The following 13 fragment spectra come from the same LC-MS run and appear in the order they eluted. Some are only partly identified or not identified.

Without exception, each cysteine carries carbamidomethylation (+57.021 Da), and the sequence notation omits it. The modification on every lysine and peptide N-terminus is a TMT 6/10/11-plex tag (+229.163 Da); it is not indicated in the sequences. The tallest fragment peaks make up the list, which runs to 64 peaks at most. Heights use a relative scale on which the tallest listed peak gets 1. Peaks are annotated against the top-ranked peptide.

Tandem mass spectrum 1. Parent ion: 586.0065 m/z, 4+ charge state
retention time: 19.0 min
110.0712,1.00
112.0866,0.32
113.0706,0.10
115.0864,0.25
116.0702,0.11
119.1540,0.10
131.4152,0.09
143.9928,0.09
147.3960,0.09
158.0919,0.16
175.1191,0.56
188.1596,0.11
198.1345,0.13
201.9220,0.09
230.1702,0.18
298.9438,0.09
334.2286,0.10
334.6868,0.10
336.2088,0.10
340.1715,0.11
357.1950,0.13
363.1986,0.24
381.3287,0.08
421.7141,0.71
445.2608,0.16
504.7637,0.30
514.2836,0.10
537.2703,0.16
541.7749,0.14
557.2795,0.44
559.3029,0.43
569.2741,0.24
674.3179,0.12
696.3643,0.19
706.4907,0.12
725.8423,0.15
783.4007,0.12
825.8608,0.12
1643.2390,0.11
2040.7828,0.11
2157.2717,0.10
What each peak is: 175.1191 -> y1 +R, 363.1986 -> y3 +ST, 557.2795 -> y5 +GH, 357.1950 -> y6^2 +R, 421.7141 -> y7^2 +E, 445.2608 -> b2 +SQ, 559.3029 -> b3 +N, 696.3643 -> b4 +H, 783.4007 -> b5 +S, 158.0919 -> y1-17, 569.2741 -> y10-98^2, 340.1715 -> b4-17^2, 504.7637 -> b7-98^2, 110.0712 -> imm H, 112.0866 -> imm R-17, 230.1702 -> tag ion
Sequence: SQNHSRS(ph)PS(ph)EERGHSTR, near certain
Modified residues: phosphorylation on S7 and phosphorylation on S9; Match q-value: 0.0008; Taxon: Homo sapiens

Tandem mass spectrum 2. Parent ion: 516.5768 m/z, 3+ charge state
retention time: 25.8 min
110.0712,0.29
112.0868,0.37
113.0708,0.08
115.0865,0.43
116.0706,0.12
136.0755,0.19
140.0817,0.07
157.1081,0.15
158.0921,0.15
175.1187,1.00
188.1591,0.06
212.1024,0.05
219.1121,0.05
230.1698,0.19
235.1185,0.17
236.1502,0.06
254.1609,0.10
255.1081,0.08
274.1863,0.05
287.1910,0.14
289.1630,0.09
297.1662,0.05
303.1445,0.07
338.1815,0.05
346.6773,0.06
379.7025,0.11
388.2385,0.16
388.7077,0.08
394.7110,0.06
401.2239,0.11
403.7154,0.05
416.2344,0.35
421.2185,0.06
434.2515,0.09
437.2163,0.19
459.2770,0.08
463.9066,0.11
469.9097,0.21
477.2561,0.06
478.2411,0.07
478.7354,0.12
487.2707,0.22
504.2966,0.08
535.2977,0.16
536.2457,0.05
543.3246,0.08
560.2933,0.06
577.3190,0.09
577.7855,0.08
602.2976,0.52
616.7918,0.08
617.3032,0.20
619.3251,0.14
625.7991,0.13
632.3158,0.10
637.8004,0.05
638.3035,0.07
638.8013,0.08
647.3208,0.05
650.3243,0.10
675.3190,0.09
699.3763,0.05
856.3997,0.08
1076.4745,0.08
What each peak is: 175.1187 -> y1 +R, 287.1910 -> b1 +G, 416.2344 -> b2 +E, 487.2707 -> b3 +A, 602.2976 -> b4 +D, 379.7025 -> b5^2 +R, 437.2163 -> b6^2 +D, 157.1081 -> y1-18, 158.0921 -> y1-17, 477.2561 -> y3-17, 577.3190 -> y4-98, 289.1630 -> y4-98^2, 346.6773 -> y5-98^2, 856.3997 -> b6-17, 478.7354 -> b7-98^2, 388.2385 -> a2, 459.2770 -> a3, 112.0868 -> imm R-17, 136.0755 -> imm Y, 230.1698 -> tag ion
Sequence: GEADRDT(ph)YRR, near certain
Modified residues: phosphorylation on T7; Taxon: Homo sapiens

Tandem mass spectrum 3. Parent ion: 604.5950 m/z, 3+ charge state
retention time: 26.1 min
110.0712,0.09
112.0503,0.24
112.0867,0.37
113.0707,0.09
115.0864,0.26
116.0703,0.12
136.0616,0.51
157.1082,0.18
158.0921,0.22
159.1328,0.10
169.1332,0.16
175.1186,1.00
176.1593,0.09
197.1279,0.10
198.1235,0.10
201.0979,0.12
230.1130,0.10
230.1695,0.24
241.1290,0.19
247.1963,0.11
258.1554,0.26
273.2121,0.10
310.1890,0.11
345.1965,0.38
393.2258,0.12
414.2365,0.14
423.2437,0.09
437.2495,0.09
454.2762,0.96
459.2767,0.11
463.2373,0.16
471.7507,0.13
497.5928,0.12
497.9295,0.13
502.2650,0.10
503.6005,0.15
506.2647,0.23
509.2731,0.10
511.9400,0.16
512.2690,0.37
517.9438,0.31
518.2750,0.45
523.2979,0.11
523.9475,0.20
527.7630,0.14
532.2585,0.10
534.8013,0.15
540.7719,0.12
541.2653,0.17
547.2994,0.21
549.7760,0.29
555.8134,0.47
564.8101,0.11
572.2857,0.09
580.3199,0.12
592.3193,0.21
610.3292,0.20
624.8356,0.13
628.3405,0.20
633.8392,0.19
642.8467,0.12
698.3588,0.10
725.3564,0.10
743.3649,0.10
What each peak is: 175.1186 -> y1 +R, 518.2750 -> y4 +PVM(ox), 345.1965 -> b1 +D, 157.1082 -> y1-18, 158.0921 -> y1-17, 258.1554 -> y2-64, 454.2762 -> y4-64, 414.2365 -> b5-98^2, 471.7507 -> b6-98^2, 112.0867 -> imm R-17, 230.1695 -> tag ion
Sequence: DRT(ph)SRDSS(ph)PVM(ox)R, long shot / DRTS(ph)RDSS(ph)PVM(ox)R, long shot / DRTSRDS(ph)S(ph)PVM(ox)R, long shot / DRT(ph)SRDS(ph)SPVM(ox)R, long shot
Taxon: Homo sapiens

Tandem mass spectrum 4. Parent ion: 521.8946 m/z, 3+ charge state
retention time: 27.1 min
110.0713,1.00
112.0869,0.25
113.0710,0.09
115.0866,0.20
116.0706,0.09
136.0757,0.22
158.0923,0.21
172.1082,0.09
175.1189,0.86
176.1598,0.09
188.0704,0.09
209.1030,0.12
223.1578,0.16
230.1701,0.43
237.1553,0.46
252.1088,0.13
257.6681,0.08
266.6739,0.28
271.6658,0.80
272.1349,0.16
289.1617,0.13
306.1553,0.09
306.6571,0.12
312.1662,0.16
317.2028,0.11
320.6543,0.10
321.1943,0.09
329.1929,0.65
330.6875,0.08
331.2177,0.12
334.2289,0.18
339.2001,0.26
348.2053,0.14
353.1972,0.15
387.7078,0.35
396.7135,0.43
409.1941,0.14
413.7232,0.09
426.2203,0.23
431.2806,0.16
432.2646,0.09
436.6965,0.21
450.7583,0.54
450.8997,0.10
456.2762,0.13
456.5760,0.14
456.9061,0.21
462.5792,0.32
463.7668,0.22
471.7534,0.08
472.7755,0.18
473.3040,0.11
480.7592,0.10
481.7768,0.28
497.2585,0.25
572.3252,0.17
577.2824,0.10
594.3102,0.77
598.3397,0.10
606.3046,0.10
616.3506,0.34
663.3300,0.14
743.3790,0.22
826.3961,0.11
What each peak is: 175.1189 -> y1 +R, 289.1617 -> y2 +N, 426.2203 -> y3 +H, 497.2585 -> y4 +A, 594.3102 -> y5 +P, 317.2028 -> b1 +S, 473.3040 -> b2 +R, 237.1553 -> b2^2, 320.6543 -> b3^2 +S(ph), 158.0923 -> y1-17, 272.1349 -> y2-17, 409.1941 -> y3-17, 577.2824 -> y5-17, 663.3300 -> y6-98, 826.3961 -> y7-98, 456.2762 -> b2-17, 271.6658 -> b3-98^2, 353.1972 -> b4-98^2, 436.6965 -> b5-98^2, 209.1030 -> internal AH, 252.1088 -> internal HN, 306.1553 -> internal PAH, 110.0713 -> imm H, 112.0869 -> imm R-17, 136.0757 -> imm Y, 230.1701 -> tag ion
Sequence: SRS(ph)YS(ph)PAHNR, near certain
Modified residues: phosphorylation on S3 and phosphorylation on S5; Taxon: Homo sapiens

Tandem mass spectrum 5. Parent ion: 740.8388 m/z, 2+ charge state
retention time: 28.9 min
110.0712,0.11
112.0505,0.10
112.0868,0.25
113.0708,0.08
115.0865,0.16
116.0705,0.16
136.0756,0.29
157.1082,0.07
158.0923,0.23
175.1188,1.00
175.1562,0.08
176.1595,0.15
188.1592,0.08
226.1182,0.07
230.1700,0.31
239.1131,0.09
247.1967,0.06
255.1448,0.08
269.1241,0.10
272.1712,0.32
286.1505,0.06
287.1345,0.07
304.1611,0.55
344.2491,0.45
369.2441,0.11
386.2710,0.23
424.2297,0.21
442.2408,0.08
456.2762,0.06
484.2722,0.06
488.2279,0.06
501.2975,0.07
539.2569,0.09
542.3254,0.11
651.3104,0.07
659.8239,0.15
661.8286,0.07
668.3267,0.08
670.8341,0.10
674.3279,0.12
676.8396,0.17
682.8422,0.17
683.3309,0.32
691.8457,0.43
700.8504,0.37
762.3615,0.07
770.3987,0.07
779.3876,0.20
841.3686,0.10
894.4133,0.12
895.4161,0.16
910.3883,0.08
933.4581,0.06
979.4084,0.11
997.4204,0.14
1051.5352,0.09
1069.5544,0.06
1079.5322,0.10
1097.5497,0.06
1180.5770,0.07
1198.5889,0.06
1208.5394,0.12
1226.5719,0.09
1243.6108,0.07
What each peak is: 175.1188 -> y1 +R, 304.1611 -> y2 +E, 841.3686 -> y7, 386.2710 -> b1 +R, 157.1082 -> y1-18, 158.0923 -> y1-17, 286.1505 -> y2-18, 287.1345 -> y2-17, 910.3883 -> y8-98, 997.4204 -> y9-98, 456.2762 -> b2-17, 542.3254 -> b3-98, 1079.5322 -> b8-98, 691.8457 -> precursor-98^2, 112.0868 -> imm R-17, 136.0756 -> imm Y, 230.1700 -> tag ion
Sequence: RSS(ph)TGSYEER, very likely
Modified residues: phosphorylation on S3; Taxon: Homo sapiens

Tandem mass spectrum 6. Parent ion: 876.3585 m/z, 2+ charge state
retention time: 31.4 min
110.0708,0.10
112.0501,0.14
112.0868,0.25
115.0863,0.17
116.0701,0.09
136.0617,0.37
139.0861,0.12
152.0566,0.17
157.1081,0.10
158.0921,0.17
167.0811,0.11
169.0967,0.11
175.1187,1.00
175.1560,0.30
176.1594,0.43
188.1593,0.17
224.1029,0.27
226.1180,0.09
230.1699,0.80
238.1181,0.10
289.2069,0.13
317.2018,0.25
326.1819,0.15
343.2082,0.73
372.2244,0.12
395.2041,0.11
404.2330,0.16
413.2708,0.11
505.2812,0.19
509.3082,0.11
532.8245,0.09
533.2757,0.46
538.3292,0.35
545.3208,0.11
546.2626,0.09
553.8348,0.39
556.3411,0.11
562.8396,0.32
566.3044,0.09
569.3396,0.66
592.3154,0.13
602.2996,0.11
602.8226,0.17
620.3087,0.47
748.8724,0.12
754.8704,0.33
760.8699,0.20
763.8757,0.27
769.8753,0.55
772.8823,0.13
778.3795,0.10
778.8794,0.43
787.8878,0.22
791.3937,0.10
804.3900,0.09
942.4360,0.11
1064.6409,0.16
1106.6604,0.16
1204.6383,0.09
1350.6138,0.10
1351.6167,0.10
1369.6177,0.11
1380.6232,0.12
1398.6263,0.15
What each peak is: 175.1187 -> y1 +R, 343.2082 -> y3 +PA, 317.2018 -> b1 +S, 404.2330 -> b2 +S, 533.2757 -> b3 +E, 620.3087 -> b4 +S, 804.3900 -> b6 +PS, 157.1081 -> y1-18, 158.0921 -> y1-17, 326.1819 -> y3-17, 602.2996 -> b4-18, 289.2069 -> a1, 505.2812 -> a3, 592.3154 -> a4, 112.0868 -> imm R-17, 230.1699 -> tag ion
Sequence: SSESPSSS(ph)PSS(ph)PAR, toss-up / SSESPSS(ph)SPSS(ph)PAR, long shot / SSESPSSS(ph)PS(ph)SPAR, long shot / SSESPSS(ph)S(ph)PSSPAR, long shot
Taxon: Homo sapiens

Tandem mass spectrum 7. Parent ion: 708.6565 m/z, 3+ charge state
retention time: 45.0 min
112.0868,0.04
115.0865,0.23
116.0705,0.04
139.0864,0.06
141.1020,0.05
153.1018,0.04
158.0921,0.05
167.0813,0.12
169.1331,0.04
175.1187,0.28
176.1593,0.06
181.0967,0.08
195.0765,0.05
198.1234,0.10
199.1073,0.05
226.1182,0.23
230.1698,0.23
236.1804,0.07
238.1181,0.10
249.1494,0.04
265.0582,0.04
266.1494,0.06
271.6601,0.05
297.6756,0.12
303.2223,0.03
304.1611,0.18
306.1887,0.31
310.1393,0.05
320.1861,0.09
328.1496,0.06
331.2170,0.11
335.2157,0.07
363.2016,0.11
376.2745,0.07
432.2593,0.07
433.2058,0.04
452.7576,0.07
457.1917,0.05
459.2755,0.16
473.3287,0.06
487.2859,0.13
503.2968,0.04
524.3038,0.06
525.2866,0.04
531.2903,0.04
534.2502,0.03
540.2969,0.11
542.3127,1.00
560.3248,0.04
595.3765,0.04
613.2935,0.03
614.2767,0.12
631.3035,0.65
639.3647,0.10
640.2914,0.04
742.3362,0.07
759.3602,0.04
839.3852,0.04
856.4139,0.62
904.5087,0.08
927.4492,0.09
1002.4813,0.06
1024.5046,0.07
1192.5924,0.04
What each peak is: 175.1187 -> y1 +R, 304.1611 -> y2 +E, 433.2058 -> y3 +E, 534.2502 -> y4 +T, 631.3035 -> y5 +P, 759.3602 -> y6 +Q, 856.4139 -> y7 +P, 927.4492 -> y8 +A, 1024.5046 -> y9 +P, 331.2170 -> b1 +T, 459.2755 -> b2 +Q, 640.2914 -> b3 +T(ph), 158.0921 -> y1-17, 613.2935 -> y5-18, 614.2767 -> y5-17, 742.3362 -> y6-17, 839.3852 -> y7-17, 1192.5924 -> y11-98, 542.3127 -> b3-98, 639.3647 -> b4-98, 1002.4813 -> b7-98, 303.2223 -> a1, 181.0967 -> internal PT-18, 198.1234 -> internal PQ-28, 199.1073 -> internal PT, 226.1182 -> internal PQ, 265.0582 -> internal S(ph)P, 266.1494 -> internal PAP, 310.1393 -> internal PTE-18, 328.1496 -> internal PTE, 457.1917 -> internal PTEE, 112.0868 -> imm R-17, 230.1698 -> tag ion
Sequence: TQT(ph)PPVS(ph)PAPQPTEER, near certain
Modified residues: phosphorylation on T3 and phosphorylation on S7; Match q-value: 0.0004; Taxon: Homo sapiens

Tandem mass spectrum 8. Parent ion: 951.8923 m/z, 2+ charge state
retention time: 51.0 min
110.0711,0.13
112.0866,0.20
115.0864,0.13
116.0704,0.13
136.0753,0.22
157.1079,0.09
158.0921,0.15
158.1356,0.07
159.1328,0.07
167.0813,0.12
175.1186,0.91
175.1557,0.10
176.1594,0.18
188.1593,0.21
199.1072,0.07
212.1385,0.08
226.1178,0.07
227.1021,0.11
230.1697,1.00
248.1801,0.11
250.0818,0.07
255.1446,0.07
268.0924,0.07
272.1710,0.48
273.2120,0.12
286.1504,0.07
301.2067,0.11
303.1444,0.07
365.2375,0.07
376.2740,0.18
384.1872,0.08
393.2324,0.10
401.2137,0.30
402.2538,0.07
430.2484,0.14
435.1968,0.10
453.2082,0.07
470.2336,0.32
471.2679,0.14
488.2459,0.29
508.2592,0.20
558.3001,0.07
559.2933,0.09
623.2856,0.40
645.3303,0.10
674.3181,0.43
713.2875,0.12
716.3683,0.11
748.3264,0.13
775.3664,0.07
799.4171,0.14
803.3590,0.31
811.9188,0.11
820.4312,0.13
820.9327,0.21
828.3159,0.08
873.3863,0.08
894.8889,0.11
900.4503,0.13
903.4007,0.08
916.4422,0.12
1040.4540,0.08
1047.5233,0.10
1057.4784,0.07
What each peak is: 175.1186 -> y1 +R, 401.2137 -> y3 +PE, 393.2324 -> b1 +Y, 508.2592 -> b2 +D, 623.2856 -> b3 +D, 1057.4784 -> b6 +YRD, 157.1079 -> y1-18, 158.0921 -> y1-17, 286.1504 -> y2-18, 384.1872 -> y3-17, 470.2336 -> y4-98, 748.3264 -> y6-98, 1040.4540 -> b6-17, 365.2375 -> a1, 435.1968 -> internal DYR, 112.0866 -> imm R-17, 136.0753 -> imm Y, 230.1697 -> tag ion
Sequence: YDDYRDYDS(ph)PER, very likely
Modified residues: phosphorylation on S9; Taxon: Homo sapiens

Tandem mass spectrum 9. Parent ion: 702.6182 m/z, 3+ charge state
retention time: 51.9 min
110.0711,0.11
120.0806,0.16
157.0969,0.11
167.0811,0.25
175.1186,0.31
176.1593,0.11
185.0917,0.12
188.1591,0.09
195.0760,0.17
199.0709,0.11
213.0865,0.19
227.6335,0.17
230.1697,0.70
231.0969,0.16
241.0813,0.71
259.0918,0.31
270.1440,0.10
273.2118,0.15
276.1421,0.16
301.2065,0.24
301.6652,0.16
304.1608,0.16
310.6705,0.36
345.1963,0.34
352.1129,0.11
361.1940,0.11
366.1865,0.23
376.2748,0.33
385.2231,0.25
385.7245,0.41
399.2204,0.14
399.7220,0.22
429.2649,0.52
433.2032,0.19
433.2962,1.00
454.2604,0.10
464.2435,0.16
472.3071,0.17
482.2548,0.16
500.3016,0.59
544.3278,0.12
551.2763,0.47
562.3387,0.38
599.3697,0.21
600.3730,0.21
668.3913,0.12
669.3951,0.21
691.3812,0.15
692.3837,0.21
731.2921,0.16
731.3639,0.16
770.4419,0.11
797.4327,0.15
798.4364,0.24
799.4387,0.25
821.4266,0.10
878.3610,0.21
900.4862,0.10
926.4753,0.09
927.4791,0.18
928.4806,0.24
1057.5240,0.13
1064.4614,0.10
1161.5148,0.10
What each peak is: 175.1186 -> y1 +R, 304.1608 -> y2 +E, 433.2032 -> y3 +E, 345.1963 -> b1 +D, 482.2548 -> b2 +H, 731.2921 -> y6-98, 878.3610 -> y7-98, 1064.4614 -> y9-98, 1161.5148 -> y10-98, 464.2435 -> b2-18, 551.2763 -> b3-98, 276.1421 -> b3-98^2, 454.2604 -> a2, 110.0711 -> imm H, 120.0806 -> imm F, 230.1697 -> tag ion
Sequence: DHS(ph)PTPSVFNS(ph)DEER, very likely
Modified residues: phosphorylation on S3 and phosphorylation on S11; Taxon: Homo sapiens

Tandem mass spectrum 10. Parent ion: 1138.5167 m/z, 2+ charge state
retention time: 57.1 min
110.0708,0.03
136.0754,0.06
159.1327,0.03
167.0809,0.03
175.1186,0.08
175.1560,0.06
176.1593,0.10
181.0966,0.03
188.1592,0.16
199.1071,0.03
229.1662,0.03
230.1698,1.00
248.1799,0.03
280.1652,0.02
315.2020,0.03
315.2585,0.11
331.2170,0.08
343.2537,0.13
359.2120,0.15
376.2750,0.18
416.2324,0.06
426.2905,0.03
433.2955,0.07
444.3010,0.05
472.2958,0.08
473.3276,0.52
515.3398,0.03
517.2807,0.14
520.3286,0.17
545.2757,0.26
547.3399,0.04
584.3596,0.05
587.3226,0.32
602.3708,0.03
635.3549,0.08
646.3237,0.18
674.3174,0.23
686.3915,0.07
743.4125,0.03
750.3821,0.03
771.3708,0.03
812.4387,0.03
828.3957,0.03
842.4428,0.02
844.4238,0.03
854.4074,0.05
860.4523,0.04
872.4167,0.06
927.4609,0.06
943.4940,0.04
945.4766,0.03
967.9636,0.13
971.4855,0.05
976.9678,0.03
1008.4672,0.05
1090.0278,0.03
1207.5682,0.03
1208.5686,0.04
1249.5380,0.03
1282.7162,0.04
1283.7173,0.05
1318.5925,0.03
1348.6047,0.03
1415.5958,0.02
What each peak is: 376.2750 -> y1 +K, 473.3276 -> y2 +P, 602.3708 -> y3 +E, 860.4523 -> y5 +EE, 359.2120 -> b1 +E, 416.2324 -> b2 +G, 545.2757 -> b3 +E, 674.3174 -> b4 +E, 771.3708 -> b5 +P, 872.4167 -> b6 +T, 971.4855 -> b7 +V, 584.3596 -> y3-18, 842.4428 -> y5-18, 1207.5682 -> y8-98, 854.4074 -> b6-18, 1318.5925 -> b10-98, 331.2170 -> a1, 517.2807 -> a3, 646.3237 -> a4, 844.4238 -> a6, 943.4940 -> a7, 136.0754 -> imm Y, 230.1698 -> tag ion, 1208.5686 -> y8-98+i
Sequence: EGEEPTVYS(ph)DEEEPK, near certain
Modified residues: phosphorylation on S9; Taxon: Homo sapiens

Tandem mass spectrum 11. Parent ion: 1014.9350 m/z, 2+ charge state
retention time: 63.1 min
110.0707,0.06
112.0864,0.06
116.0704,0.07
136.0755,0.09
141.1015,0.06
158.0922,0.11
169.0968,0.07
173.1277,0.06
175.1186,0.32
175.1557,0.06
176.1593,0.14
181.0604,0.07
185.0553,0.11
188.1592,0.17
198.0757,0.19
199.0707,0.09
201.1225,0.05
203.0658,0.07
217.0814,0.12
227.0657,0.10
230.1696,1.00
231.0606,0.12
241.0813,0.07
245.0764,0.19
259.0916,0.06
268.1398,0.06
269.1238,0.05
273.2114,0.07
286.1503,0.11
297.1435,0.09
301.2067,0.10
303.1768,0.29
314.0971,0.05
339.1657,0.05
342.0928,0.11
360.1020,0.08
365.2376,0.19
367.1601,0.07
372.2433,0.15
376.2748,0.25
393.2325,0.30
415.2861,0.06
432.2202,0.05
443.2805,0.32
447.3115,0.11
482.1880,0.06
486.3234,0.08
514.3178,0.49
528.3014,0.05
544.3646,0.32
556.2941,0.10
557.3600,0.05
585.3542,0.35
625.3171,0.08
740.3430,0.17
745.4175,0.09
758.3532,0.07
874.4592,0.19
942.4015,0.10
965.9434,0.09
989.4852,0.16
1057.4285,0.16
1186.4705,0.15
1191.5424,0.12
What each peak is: 175.1186 -> y1 +R, 303.1768 -> y2 +Q, 432.2202 -> y3 +E, 745.4175 -> y6 +LTV, 874.4592 -> y7 +E, 989.4852 -> y8 +D, 1191.5424 -> y10 +SD, 393.2325 -> b1 +Y, 556.2941 -> b2 +Y, 158.0922 -> y1-17, 286.1503 -> y2-17, 625.3171 -> b3-98, 740.3430 -> b4-98, 942.4015 -> b6-98, 1057.4285 -> b7-98, 1186.4705 -> b8-98, 365.2376 -> a1, 528.3014 -> a2, 965.9434 -> precursor-98^2, 342.0928 -> internal DDE-18, 360.1020 -> internal DDE, 112.0864 -> imm R-17, 136.0755 -> imm Y, 230.1696 -> tag ion
Sequence: YYS(ph)DSDDELTVEQR, very likely / YYSDS(ph)DDELTVEQR, long shot
Modified residues: phosphorylation on S3; Taxon: Homo sapiens

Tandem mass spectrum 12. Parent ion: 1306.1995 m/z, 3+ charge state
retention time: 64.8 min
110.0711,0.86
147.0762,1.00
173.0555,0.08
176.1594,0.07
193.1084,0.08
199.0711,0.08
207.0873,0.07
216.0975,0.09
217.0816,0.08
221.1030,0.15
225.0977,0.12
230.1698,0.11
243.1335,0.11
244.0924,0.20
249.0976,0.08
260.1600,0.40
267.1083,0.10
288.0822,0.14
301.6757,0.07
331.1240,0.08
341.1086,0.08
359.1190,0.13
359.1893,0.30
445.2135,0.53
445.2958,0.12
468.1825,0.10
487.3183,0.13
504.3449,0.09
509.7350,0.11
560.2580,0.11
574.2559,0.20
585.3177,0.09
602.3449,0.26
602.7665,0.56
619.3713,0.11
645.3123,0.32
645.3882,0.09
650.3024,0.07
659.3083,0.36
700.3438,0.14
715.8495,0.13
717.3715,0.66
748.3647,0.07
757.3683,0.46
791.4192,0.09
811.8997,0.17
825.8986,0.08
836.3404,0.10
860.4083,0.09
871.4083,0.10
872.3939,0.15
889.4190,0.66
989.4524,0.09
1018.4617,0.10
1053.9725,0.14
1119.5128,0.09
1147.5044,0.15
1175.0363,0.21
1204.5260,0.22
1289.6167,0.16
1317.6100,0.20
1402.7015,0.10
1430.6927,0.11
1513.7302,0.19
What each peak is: 147.0762 -> y1 +Q, 260.1600 -> y2 +L, 487.3183 -> b2 +TR, 602.3449 -> b3 +D, 301.6757 -> b3^2, 717.3715 -> b4 +D, 359.1893 -> b4^2, 889.4190 -> b6 +GD, 445.2135 -> b6^2, 1018.4617 -> b7 +E, 509.7350 -> b7^2, 1147.5044 -> b8 +E, 574.2559 -> b8^2, 1204.5260 -> b9 +G, 602.7665 -> b9^2, 1317.6100 -> b10 +L, 659.3083 -> b10^2, 1430.6927 -> b11 +L, 715.8495 -> b11^2, 243.1335 -> y2-17, 585.3177 -> b3-17, 700.3438 -> b4-17, 757.3683 -> b5-17, 871.4083 -> b6-18, 872.3939 -> b6-17, 650.3024 -> b10-18^2, 1513.7302 -> b12-98, 825.8986 -> b13-98^2, 1119.5128 -> b18-98^2, 1289.6167 -> a10, 1402.7015 -> a11, 173.0555 -> internal DG, 199.0711 -> internal SE-18, 207.0873 -> internal HS-18, 216.0975 -> internal QD-28, 217.0816 -> internal SE, 225.0977 -> internal HS, 244.0924 -> internal QD, 249.0976 -> internal EH-18, 267.1083 -> internal EH, 288.0822 -> internal DDG, 359.1190 -> internal ADDG, 110.0711 -> imm H, 230.1698 -> tag ion
Sequence: TRDDGDEEGLLT(ph)HSEEELEHS(ph)QDTDADDGALQ, toss-up / TRDDGDEEGLLT(ph)HSEEELEHSQDT(ph)DADDGALQ, long shot / TRDDGDEEGLLT(ph)HS(ph)EEELEHSQDTDADDGALQ, long shot
Taxon: Homo sapiens

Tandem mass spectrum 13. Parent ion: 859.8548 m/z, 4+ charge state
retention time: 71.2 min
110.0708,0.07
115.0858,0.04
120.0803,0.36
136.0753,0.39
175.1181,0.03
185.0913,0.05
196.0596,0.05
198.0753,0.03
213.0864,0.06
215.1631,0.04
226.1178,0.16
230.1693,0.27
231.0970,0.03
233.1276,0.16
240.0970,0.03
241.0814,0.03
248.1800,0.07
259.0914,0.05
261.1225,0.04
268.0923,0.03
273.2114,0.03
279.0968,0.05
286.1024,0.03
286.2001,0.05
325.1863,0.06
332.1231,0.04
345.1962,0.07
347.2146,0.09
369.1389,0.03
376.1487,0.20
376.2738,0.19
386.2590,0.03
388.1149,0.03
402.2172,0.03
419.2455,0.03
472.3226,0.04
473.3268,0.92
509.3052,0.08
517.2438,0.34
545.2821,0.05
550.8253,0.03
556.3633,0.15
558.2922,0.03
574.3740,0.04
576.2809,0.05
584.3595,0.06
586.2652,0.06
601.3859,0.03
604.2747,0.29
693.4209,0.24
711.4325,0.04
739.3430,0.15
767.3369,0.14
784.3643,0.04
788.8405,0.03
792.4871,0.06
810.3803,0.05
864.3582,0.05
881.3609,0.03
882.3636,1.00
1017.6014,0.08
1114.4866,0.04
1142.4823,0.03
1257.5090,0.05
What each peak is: 376.2738 -> y1 +K, 473.3268 -> y2 +P, 558.2922 -> y7^2, 345.1962 -> b1 +D, 402.2172 -> b2 +G, 517.2438 -> b3 +D, 604.2747 -> b4 +S, 767.3369 -> b5 +Y, 882.3636 -> b6 +D, 1142.4823 -> b8 +PY, 1257.5090 -> b9 +D, 556.3633 -> y3-98, 693.4209 -> y4-98, 347.2146 -> y4-98^2, 792.4871 -> y5-98, 1017.6014 -> y7-98, 509.3052 -> y7-98^2, 586.2652 -> b4-18, 864.3582 -> b6-18, 576.2809 -> a4, 739.3430 -> a5, 1114.4866 -> a8, 185.0913 -> internal DP-28, 213.0864 -> internal DP, 226.1178 -> internal PQ, 231.0970 -> internal TE, 233.1276 -> internal PY-28, 241.0814 -> internal EE-18, 259.0914 -> internal EE, 261.1225 -> internal PY, 279.0968 -> internal YD, 325.1863 -> internal PQV, 376.1487 -> internal YDP, 110.0708 -> imm H, 120.0803 -> imm F, 136.0753 -> imm Y, 230.1693 -> tag ion
Sequence: DGDSYDPYDFS(ph)DTEEEM(ox)PQVHT(ph)PK, toss-up / DGDSYDPYDFSDT(ph)EEEM(ox)PQVHT(ph)PK, toss-up
Taxon: Homo sapiens

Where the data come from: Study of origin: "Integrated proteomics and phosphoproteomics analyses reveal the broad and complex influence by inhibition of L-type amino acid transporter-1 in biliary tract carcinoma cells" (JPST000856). This sample is of Homo sapiens origin. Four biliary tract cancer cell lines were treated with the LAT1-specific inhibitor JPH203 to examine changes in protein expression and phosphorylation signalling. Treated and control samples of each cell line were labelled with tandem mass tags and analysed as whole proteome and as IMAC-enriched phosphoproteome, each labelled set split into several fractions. The sample: strain: KKU-100; material: biliary tract cancer cells; extract: IMAC phosphopeptide enrichment. The digest was prepared with trypsin. The instrument was Q Exactive.